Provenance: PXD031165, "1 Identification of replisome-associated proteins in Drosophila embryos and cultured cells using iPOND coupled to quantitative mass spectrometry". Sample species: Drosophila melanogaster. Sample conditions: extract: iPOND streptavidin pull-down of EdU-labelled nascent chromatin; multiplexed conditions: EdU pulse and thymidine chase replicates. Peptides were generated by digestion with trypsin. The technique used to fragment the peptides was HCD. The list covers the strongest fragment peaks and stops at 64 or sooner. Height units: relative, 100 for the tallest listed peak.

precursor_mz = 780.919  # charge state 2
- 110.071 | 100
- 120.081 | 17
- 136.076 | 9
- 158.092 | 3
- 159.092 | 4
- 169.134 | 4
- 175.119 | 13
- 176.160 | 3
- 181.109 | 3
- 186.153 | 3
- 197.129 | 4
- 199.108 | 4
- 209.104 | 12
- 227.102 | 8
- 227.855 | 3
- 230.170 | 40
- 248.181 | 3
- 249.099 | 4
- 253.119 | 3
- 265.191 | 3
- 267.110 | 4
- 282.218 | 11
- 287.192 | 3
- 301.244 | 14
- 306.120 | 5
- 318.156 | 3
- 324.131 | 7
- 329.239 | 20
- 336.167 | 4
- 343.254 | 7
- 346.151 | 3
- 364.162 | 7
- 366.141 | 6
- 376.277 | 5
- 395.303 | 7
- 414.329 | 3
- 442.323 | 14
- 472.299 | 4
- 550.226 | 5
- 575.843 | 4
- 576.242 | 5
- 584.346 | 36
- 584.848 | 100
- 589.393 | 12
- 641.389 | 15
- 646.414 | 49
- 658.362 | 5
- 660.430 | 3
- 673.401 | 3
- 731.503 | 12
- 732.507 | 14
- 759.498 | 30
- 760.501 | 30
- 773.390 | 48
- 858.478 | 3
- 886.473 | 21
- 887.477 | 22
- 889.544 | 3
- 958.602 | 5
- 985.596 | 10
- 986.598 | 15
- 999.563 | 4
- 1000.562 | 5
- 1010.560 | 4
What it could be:
1) [TMT6plex]-VLFGIPEHADSF | 98%
PTMs: a TMT 6/10/11-plex tag on the N-terminus; Calculated mass: 1559.8187 Da; Share of listed intensity explained: 42%; Cleavages seen: 7 of 11; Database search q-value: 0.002; From protein: Glucosidase II subunit alpha (GCS2alpha, Q7KMM4); Taxon: Drosophila melanogaster; Observed mass: 1559.823 Da
Ion assignments:
- 110.071 | 100 [Imm-H]
- 120.081 | 17 [Imm-F]
- 136.076 | 9 [?]
- 158.092 | 3 [?]
- 159.092 | 4 [?]
- 169.134 | 4 [?]
- 175.119 | 13 [?]
- 176.160 | 3 [?]
- 181.109 | 3 [?]
- 186.153 | 3 [?]
- 197.129 | 4 [?]
- 199.108 | 4 [?]
- 209.104 | 12 [?]
- 227.102 | 8 [?]
- 227.855 | 3 [?]
- 230.170 | 40 [tag ion]
- 248.181 | 3 [?]
- 249.099 | 4 [?]
- 253.119 | 3 [y2]
- 265.191 | 3 [?]
- 267.110 | 4 [?]
- 282.218 | 11 [?]
- 287.192 | 3 [?]
- 301.244 | 14 [a1]
- 306.120 | 5 [?]
- 318.156 | 3 [?]
- 324.131 | 7 [internal-HAD]
- 329.239 | 20 [b1]
- 336.167 | 4 [?]
- 343.254 | 7 [?]
- 346.151 | 3 [internal-PEH-18]
- 364.162 | 7 [internal-PEH]
- 366.141 | 6 [?]
- 376.277 | 5 [?]
- 395.303 | 7 [?]
- 414.329 | 3 [a2]
- 442.323 | 14 [b2]
- 472.299 | 4 [?]
- 550.226 | 5 [internal-PEHAD]
- 575.843 | 4 [?]
- 576.242 | 5 [y5]
- 584.346 | 36 [?]
- 584.848 | 100 [?]
- 589.393 | 12 [b3]
- 641.389 | 15 [?]
- 646.414 | 49 [b4]
- 658.362 | 5 [?]
- 660.430 | 3 [?]
- 673.401 | 3 [?]
- 731.503 | 12 [a5]
- 732.507 | 14 [?]
- 759.498 | 30 [b5]
- 760.501 | 30 [?]
- 773.390 | 48 [?]
- 858.478 | 3 [?]
- 886.473 | 21 [?]
- 887.477 | 22 [?]
- 889.544 | 3 [?]
- 958.602 | 5 [?]
- 985.596 | 10 [b7]
- 986.598 | 15 [?]
- 999.563 | 4 [?]
- 1000.562 | 5 [?]
- 1010.560 | 4 [?]